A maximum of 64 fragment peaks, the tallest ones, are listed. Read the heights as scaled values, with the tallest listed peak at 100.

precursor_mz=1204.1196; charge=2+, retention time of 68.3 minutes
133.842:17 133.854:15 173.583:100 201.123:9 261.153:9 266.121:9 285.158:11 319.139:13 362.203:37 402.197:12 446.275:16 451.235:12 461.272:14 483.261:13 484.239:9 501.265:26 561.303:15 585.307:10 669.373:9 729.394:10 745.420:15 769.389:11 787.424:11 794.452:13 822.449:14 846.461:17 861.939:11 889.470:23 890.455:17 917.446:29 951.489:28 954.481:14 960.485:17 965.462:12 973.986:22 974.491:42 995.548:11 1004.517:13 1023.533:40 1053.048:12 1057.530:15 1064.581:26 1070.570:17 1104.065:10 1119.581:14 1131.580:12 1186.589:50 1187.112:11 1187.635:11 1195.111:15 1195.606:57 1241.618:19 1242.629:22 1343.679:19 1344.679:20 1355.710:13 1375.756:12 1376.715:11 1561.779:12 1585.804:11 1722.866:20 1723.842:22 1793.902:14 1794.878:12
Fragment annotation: b2 at 201.123 | y2 at 261.153 | internal GNL at 285.158 | y3 at 362.203 | b4 at 402.197 | y4 at 461.272 | b5-18 at 483.261 | b5-17 at 484.239 | b5 at 501.265 | y7 at 745.420 | a8 at 794.452 | b8 at 822.449 | y8 at 846.461 | y15(2+) at 861.939 | b17(2+) at 917.446 | b9 at 951.489 | b18-17(2+) at 965.462 | b18(2+) at 973.986 | b18(2+) M+1 at 974.491 | b19(2+) at 1023.533 | b10 at 1064.581 | y20(2+) at 1104.065 | y10 at 1119.581 | precursor-18(2+) at 1195.111 | precursor-17(2+) at 1195.606 | y12 at 1343.679 | y12 M+1 at 1344.679 | b14 at 1561.779 | y14 at 1585.804 | y15 at 1722.866 | y16 at 1793.902
Candidate peptides:
1. SLSNVIAHEISHSWTGNLVTNK (very strong)
Modifications: none
Intensity explained: 51%
Backbone bonds with an ion: 15 of 21
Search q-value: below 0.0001
From protein: Leukotriene A-4 hydrolase (Lta4h, P24527)
Species: Mus musculus
Stretches of unproven order: S1-L2, S3-N4, S11-H12, S13-W14, G16-N17, N21-K22

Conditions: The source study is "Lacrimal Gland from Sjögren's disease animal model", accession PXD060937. Sample origin: Mus musculus. Experimental condition: material: lacrimal gland; strain: NOR/LtJ (NOD-derived); health: Sjögren's disease model (dry eye); time: 38 weeks of age; extract: urea lysate, S-Trap tryptic digest. Protein digestion was performed with trypsin. The mass spectrometer used was Orbitrap Fusion ETD, with HCD as the fragmentation method.